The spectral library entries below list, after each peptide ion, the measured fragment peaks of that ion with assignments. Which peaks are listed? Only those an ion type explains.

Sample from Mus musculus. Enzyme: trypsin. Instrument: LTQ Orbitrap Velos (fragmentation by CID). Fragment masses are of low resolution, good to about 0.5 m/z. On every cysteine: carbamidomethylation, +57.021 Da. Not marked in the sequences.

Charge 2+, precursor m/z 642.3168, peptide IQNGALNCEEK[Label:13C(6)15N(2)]
242.3  31 <b2>
573.6  20 <y4>
586.1  12 <y10 2+>
597.5  20 <b6>
687.5  46 <y5>
688.5  25 <y5 isotope>
711.6  26 <b7>
800.6  34 <y6>
801.8  18 <y6 isotope>
871.6  18 <y7 or b8>
928.7  18 <y8>
1000.7  13 <b9>
1025.7  21 <y9-NH3>
1042.6  100 <y9>
1043.6  46 <y9 isotope>
1153.7  9 <y10-NH3>
Est. probability: 99%

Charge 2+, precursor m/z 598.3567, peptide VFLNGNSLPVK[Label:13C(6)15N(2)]
219.2  36 <a2>
247.3  49 <b2>
351.4  59 <y3>
360.4  15 <b3>
464.4  11 <y4>
474.3  11 <b4>
551.5  9 <y5>
665.5  11 <y6>
722.6  36 <y7>
723.6  12 <y7 isotope>
827.6  9 <b8-H2O>
828.6  28 <b8-NH3>
829.7  15 <b8-NH3 isotope>
836.6  100 <y8>
837.6  43 <y8 isotope>
845.6  15 <b8>
949.7  97 <y9>
950.7  35 <y9 isotope>
1024.6  13 <b10-NH3>
1041.6  7 <b10>
Est. probability: 99%